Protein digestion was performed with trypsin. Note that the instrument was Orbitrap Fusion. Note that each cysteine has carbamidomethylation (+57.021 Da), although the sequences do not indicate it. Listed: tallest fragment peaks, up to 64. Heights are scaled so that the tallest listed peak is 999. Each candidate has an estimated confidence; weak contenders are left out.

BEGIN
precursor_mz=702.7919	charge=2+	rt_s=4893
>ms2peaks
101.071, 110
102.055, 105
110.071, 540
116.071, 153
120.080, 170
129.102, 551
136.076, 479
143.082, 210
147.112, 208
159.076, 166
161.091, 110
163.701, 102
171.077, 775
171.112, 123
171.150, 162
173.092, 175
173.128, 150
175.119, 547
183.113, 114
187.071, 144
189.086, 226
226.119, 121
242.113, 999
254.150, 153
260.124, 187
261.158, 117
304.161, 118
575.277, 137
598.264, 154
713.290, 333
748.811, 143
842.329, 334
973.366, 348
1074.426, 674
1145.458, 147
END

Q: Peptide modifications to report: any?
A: No, nothing to report.

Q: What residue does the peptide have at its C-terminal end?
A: The residue is arginine (R).

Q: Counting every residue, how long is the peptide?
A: The peptide is 12 residues long.

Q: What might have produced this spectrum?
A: STAATMEDMYER (almost certain)

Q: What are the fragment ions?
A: {"y1": 175.119, "y2": 304.161, "y4": 598.264, "y5": 713.290, "y6": 842.329, "y7": 973.366, "y8": 1074.426, "y9": 1145.458, "b2": 189.086, "b3": 260.124, "b2-H2O": 171.077, "b3-H2O": 242.113, "a2": 161.091, "int AA": 143.082, "int TA": 173.092, "immonium E": 102.055, "immonium Y": 136.076}